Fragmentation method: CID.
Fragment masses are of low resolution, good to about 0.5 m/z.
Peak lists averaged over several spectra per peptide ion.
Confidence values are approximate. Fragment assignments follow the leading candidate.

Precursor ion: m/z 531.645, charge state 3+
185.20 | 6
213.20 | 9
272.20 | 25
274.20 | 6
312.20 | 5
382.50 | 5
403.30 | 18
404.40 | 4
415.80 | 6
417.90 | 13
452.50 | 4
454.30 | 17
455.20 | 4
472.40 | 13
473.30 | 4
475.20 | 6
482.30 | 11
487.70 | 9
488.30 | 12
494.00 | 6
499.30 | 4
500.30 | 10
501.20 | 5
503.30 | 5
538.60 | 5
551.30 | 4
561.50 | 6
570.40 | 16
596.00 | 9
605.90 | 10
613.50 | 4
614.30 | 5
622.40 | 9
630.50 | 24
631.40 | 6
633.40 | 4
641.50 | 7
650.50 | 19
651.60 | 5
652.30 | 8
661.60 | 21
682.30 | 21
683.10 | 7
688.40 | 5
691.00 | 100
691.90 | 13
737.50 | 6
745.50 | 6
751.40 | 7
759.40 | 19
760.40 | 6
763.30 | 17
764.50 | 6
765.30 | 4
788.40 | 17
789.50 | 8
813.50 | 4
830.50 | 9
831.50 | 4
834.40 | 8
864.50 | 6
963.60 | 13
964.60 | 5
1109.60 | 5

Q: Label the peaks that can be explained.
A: a_2 (185.20) | b_2 (213.20) | y_2 (272.20) | b_3 (312.20) | y_3 (403.30) | y_3 M+1 (404.40) | y_7^2 (415.80) | b_9^2 (417.90) | b_5 (454.30) | b_5 M+1 (455.20) | y_8^2 (472.40) | b_10^2 (482.30) | y_4-H2O (499.30) | y_4-NH3 (500.30) | b_6 (551.30) | y_10^2 (570.40) | b_12^2 (596.00) | y_11^2 (605.90) | y_5 (630.50) | y_5 M+1 (631.40) | y_12^2 (641.50) | b_7 (650.50) | b_7 M+1 (651.60) | b_13^2 (661.60) | y_13^2 (691.00) | b_8-H2O (745.50) | y_6 (759.40) | y_6 M+1 (760.40) | y_7 (830.50) | y_7 M+1 (831.50) | b_10 (963.60) | b_10 M+1 (964.60)

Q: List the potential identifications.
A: VIVAAPVIAELNMPR (99%)

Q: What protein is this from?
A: Alpha-2-macroglobulin (yfhM, P76578), residues 1015 to 1029.

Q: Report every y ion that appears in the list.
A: y2, y3, y5, y6, y7, y8, y10, y11, y12 and y13.